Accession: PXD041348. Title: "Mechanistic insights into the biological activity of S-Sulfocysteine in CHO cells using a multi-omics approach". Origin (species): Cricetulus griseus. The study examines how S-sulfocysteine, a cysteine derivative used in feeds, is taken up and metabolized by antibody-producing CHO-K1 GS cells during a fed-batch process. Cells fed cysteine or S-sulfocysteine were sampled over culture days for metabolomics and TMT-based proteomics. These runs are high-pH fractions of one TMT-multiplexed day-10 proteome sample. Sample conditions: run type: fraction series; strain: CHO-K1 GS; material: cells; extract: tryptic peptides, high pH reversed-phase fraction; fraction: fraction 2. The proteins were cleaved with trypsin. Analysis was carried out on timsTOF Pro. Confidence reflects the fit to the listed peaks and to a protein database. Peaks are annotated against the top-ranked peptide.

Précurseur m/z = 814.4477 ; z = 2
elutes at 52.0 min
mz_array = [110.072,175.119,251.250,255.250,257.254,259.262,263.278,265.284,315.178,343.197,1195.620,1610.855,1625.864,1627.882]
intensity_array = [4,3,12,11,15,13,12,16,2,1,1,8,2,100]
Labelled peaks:
imm H	110.07
y1+	175.12
y10+	1195.62
prec+	1627.88
Interpretation: (+304.21)-QAVEQQIQSHR
Conf.: 0.60